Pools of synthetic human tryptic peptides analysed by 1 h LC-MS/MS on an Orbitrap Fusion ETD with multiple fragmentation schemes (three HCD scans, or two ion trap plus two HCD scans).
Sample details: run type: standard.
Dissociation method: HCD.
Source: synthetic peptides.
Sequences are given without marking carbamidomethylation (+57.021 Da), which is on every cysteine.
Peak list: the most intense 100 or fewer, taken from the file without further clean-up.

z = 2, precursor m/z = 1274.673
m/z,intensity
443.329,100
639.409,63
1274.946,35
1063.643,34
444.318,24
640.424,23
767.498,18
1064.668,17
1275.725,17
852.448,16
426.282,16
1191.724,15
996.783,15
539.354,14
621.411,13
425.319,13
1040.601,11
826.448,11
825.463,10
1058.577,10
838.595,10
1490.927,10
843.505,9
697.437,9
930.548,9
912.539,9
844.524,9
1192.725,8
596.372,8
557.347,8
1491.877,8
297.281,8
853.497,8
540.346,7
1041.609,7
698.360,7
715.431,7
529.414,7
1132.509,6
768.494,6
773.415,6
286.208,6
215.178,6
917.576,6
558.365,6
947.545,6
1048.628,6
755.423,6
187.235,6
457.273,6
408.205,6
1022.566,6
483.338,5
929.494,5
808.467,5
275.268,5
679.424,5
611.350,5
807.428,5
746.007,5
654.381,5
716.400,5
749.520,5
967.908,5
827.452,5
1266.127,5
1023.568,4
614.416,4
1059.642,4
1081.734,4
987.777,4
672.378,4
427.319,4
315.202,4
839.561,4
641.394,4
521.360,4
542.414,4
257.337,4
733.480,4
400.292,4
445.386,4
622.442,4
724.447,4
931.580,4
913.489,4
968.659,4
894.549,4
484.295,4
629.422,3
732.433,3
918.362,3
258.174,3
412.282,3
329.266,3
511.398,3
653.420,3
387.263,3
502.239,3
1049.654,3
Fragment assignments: {"825.463": "b_9-H2O", "1063.643": "y_10"}
Putative peptide: TIATGLGTQSQPSDGAPQAKPVPAQK, 0.60
Precursor neutral mass: 2547.331 Da